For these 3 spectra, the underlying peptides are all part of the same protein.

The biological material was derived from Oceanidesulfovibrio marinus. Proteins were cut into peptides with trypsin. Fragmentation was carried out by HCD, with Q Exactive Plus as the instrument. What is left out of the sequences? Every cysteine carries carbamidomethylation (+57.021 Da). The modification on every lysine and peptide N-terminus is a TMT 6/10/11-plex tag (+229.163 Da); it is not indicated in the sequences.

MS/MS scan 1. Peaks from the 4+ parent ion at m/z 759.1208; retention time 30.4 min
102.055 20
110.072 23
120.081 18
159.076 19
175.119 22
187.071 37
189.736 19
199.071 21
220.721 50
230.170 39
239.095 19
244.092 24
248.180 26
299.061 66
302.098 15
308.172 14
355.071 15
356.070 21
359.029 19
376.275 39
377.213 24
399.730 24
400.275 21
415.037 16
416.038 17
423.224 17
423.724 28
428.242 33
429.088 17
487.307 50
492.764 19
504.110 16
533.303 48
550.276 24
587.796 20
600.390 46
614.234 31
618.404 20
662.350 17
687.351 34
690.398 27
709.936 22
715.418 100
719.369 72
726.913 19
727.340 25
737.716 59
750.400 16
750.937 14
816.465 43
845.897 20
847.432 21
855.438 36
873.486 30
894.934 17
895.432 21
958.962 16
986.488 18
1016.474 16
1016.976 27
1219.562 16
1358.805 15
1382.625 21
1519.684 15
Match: VASLDTGEDGAVAVHYEDQQGEGVTTR, confident, 99%
Explained peaks:
- 175.119: y1
- 377.213: y3
- 533.303: y5
- 662.350: y6
- 719.369: y7
- 847.432: y8
- 1219.562: y11
- 1382.625: y12
- 1519.684: y13
- 894.934: y16²⁺
- 958.962: y18²⁺
- 1016.474: y19²⁺
- 400.275: b2
- 487.307: b3
- 600.390: b4
- 715.418: b5
- 816.465: b6
- 873.486: b7
- 244.092: internal DGA
- 302.098: internal GED
- 308.172: internal AVH
- 102.055: imm E
- 110.072: imm H
- 230.170: whole tag
- 895.432: y16²⁺ iso1
- 1016.976: y19²⁺ iso1

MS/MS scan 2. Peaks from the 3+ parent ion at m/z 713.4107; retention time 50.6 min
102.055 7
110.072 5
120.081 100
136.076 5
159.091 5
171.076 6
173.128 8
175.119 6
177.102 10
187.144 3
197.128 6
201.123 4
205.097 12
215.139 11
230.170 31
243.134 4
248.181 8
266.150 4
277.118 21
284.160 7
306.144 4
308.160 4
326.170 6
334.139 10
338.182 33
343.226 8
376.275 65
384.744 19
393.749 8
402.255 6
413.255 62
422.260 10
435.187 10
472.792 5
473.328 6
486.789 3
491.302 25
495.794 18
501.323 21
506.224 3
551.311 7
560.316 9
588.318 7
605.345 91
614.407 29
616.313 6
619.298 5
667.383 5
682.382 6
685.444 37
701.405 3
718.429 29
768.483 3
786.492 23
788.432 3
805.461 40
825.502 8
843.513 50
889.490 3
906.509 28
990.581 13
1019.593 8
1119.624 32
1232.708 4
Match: TAVLATGFELTSINDK, confident, 99%
Explained peaks:
- 376.275: y1
- 491.302: y2
- 605.345: y3
- 718.429: y4
- 805.461: y5
- 906.509: y6
- 1019.593: y7
- 402.255: b2
- 501.323: b3
- 614.407: b4
- 685.444: b5
- 786.492: b6
- 843.513: b7
- 990.581: b8
- 1119.624: b9
- 1232.708: b10
- 588.318: y3-NH3
- 701.405: y4-NH3
- 788.432: y5-NH3
- 889.490: y6-NH3
- 768.483: b6-H2O
- 825.502: b7-H2O
- 473.328: a3
- 173.128: internal SI-CO
- 177.102: internal GF-CO
- 187.144: internal LT-CO
- 197.128: internal LT-H2O
- 201.123: internal SI
- 205.097: internal GF
- 215.139: internal LT
- 243.134: internal EL
- 277.118: internal FE
- 306.144: internal TGF
- 334.139: internal GFE
- 435.187: internal TGFE
- 102.055: imm E
- 120.081: imm F
- 230.170: whole tag

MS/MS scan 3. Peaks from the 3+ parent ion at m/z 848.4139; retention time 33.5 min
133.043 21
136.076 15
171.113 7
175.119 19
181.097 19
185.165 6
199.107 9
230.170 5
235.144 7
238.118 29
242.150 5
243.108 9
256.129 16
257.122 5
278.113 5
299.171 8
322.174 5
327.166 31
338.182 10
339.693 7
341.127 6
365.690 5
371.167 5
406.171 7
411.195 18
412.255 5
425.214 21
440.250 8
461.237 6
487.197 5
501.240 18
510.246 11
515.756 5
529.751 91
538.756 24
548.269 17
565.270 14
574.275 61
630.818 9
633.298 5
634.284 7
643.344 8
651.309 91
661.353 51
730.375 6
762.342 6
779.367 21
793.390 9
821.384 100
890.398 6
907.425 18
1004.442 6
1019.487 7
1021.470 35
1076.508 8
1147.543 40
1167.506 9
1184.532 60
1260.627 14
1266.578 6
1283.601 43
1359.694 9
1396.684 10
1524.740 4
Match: CASICPTGAIVYNQQPESYR, confident, 99%
Explained peaks:
- 175.119: y1
- 338.182: y2
- 425.214: y3
- 651.309: y5
- 779.367: y6
- 907.425: y7
- 1021.470: y8
- 1184.532: y9
- 1283.601: y10
- 1396.684: y11
- 1524.740: y13
- 461.237: b2
- 548.269: b3
- 661.353: b4
- 821.384: b5
- 1019.487: b7
- 1076.508: b8
- 1147.543: b9
- 1260.627: b10
- 1359.694: b11
- 633.298: y5-H2O
- 634.284: y5-NH3
- 762.342: y6-NH3
- 890.398: y7-NH3
- 1004.442: y8-NH3
- 1167.506: y9-NH3
- 1266.578: y10-NH3
- 643.344: b4-H2O
- 793.390: a5
- 171.113: internal PT-CO
- 181.097: internal PT-H2O
- 199.107: internal PT
- 238.118: internal PTG-H2O
- 242.150: internal GAI
- 243.108: internal NQ
- 256.129: internal PTG
- 257.122: internal QQ
- 278.113: internal YN
- 327.166: internal PTGA
- 371.167: internal NQQ
- 406.171: internal YNQ
- 440.250: internal PTGAI
- 133.043: imm C(cam)
- 136.076: imm Y
- 230.170: whole tag

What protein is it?
CoB--CoM heterodisulfide reductase iron-sulfur subunit A family protein (DQK91_16370, A0A6P1ZHA7).

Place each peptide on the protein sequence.
CASICPTGAIVYNQQPESYR (164-183), TAVLATGFELTSINDK (188-203), VASLDTGEDGAVAVHYEDQQGEGVTTR (320-346).

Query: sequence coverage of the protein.
Together they cover 63 out of 454 residues (14%).